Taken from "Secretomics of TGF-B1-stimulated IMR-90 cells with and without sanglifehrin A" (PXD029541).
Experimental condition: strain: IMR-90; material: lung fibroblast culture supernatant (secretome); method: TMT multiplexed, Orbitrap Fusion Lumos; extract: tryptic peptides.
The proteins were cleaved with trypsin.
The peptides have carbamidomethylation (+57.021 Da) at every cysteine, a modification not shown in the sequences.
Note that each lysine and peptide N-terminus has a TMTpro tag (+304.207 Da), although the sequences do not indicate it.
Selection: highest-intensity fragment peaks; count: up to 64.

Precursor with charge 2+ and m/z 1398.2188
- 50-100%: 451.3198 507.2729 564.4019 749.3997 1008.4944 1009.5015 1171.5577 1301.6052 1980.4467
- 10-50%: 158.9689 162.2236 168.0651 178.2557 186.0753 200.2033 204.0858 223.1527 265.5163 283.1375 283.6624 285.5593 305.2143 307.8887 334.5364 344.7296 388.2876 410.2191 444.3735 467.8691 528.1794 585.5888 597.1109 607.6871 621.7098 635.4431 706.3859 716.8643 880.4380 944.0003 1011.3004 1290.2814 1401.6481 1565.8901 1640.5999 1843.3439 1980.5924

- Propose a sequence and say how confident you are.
  SDLEMQYETLQEELM[+15.9949]ALK
Probability: 99%

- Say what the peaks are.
  451.3198 y1, 564.4019 y2, 635.4431 y3, 507.2729 b2, 749.3997 b4, 880.4380 b5, 1008.4944 b6, 1171.5577 b7, 1401.6481 b9, 305.2143 whole tag, 1009.5015 b6 13C

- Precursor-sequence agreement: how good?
  m/z calculated: 1398.2206. Resulting error: -1.3 ppm.

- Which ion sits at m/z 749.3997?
  Assignment for m/z 749.3997: b4, i.e. the first 4 residues (SDLE), charge 1+.

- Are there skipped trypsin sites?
  None.